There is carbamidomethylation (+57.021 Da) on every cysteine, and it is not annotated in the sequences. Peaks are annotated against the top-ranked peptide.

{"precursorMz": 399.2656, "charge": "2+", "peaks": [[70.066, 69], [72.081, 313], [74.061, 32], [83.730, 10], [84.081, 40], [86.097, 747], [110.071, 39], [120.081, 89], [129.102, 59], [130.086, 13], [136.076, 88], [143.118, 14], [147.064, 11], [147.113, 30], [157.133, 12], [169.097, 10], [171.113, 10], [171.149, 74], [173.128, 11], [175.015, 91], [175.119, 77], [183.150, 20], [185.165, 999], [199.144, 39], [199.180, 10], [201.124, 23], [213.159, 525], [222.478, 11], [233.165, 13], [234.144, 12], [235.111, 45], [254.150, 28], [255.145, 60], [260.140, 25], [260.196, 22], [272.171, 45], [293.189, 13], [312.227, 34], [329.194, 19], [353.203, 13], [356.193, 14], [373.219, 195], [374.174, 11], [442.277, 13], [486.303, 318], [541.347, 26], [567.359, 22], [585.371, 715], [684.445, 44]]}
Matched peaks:
y1 +R: 175.119
y2 +P: 272.171
y3 +T: 373.219
y4 +I: 486.303
y5 +V: 585.371
y5++: 293.189
y6 +V: 684.445
b2 +LV: 213.159
b3 +V: 312.227
y2-NH3: 255.145
y3-NH3: 356.193
y5-H2O: 567.359
a2: 185.165
internal-VV-CO: 171.149
internal-VV: 199.144
imm. P: 70.066
imm. V: 72.081
imm. T: 74.061
imm. L/I: 86.097
Interpretation: LVVITPR - high
Theoretical neutral mass: 796.5171 Da | Backbone bonds with an ion: 6 of 6

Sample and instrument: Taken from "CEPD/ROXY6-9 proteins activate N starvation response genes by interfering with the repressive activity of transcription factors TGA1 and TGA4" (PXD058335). The biological material was derived from Arabidopsis thaliana. Sample conditions: strain: Col-0; material: root; treatment: biotin 150 µM, 1 h; extract: streptavidin pull-down of biotinylated proteins. The enzyme used for digestion was trypsin. Measured on Q Exactive HF. Charge deconvolution was applied to those fragments whose charge was readable.